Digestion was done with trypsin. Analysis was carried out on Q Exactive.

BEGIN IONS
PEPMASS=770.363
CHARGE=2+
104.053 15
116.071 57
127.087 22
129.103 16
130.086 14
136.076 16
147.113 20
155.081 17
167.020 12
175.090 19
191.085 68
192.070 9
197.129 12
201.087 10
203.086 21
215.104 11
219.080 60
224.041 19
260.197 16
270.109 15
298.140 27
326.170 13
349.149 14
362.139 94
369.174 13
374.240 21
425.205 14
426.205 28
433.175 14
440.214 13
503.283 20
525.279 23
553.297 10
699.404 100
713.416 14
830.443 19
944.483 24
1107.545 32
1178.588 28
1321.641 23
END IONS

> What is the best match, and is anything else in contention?
M(+15.99)AE(+14.02)AYNMPVENIK [90%]

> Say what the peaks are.
104.053 -> immonium M | 129.103 -> y1-H2O | 130.086 -> y1-NH3 | 136.076 -> immonium Y | 147.113 -> y1 | 155.081 -> b2-CH4SO | 191.085 -> a2 | 197.129 -> internal PV | 215.104 -> internal AE(+14.02) | 219.080 -> b2 | 260.197 -> y2 | 298.140 -> b3-CH4SO | 326.170 -> internal PVE | 349.149 -> internal AYN | 362.139 -> b3 | 369.174 -> b4-CH4SO | 374.240 -> y3 | 433.175 -> b4 | 440.214 -> internal PVEN | 503.283 -> y4 | 553.297 -> internal PVENI | 699.404 -> y6 | 830.443 -> y7 | 944.483 -> y8 | 1107.545 -> y9 | 1178.588 -> y10 | 1321.641 -> y11